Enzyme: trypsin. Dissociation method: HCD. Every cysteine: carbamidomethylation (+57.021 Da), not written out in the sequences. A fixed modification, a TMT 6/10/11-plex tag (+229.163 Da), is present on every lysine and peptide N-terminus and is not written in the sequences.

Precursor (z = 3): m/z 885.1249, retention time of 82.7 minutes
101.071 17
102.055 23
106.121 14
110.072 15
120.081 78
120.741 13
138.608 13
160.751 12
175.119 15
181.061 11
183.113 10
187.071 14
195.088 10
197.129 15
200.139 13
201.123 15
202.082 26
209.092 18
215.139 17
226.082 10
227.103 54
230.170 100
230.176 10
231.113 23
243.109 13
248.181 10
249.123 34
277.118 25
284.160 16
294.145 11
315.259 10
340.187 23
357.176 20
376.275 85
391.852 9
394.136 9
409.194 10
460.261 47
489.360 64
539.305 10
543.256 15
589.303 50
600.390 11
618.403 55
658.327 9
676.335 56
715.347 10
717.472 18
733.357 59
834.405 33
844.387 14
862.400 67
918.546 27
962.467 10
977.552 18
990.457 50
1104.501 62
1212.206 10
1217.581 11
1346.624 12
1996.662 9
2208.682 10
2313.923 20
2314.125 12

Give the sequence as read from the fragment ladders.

Neutral precursor mass: 2652.353 Da, from m/z 885.1249 at charge 3+.

y series, reading in from the C-terminus, initial value water plus a proton (19.018):
y1 376.275: +357.257 = K(+229.16)
y2 489.360: +113.085 = L/I
y3 618.403: +129.043 = E
y4 717.472: +99.069 = V
y6 918.546: +201.074 = possibly N + S (order not shown)
From: last y ion; to: whole peptide (MH+); difference: 1734.81 = residues left unassigned

Series: b; read from: N-terminus; start: a proton (1.007):
b2 460.261: +459.254 = possibly E + T, or M + V, after taking off the terminal +229.16 (order not shown)
b3 589.303: +129.042 = E
b4 676.335: +87.032 = S
b5 733.357: +57.022 = G
b6 862.400: +129.043 = E
b7 990.457: +128.057 = Q
b8 1104.501: +114.044 = N
b9 1217.581: +113.080 = L/I
b10 1346.624: +129.043 = E

Across the two ladders, b 1346.624 to the complement of y 918.546: 389.20 = residues left unassigned

From these steps alone: <gap 459.254>ESGEQNLE<gap 389.20><gap 201.074>VELK. Leu and Ile weigh the same, so both are written L.

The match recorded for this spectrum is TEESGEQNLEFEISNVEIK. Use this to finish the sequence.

- (tmt)-TE: calculated 459.253, observed 459.254
- FEI: calculated 389.195, observed 389.20
- SN: calculated 201.075, observed 201.074
The whole peptide comes to 2652.354 Da, against 2652.353 measured.

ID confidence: near certain
Identified fragments:
* 376.275 = y1
* 489.360 = y2
* 618.403 = y3
* 717.472 = y4
* 918.546 = y6
* 460.261 = b2
* 589.303 = b3
* 676.335 = b4
* 733.357 = b5
* 862.400 = b6
* 990.457 = b7
* 1104.501 = b8
* 1217.581 = b9
* 1346.624 = b10
* 600.390 = y3-H2O
* 658.327 = b4-H2O
* 715.347 = b5-H2O
* 844.387 = b6-H2O
* 834.405 = a6
* 962.467 = a7
* 183.113 = internal-IS-H2O
* 187.071 = internal-GE
* 201.123 = internal-IS
* 202.082 = internal-SN
* 243.109 = internal-QN
* 249.123 = internal-EF-CO
* 277.118 = internal-EF
* 357.176 = internal-NLE
* 101.071 = immonium Q
* 102.055 = immonium E
* 120.081 = immonium F
* 230.170 = tag ion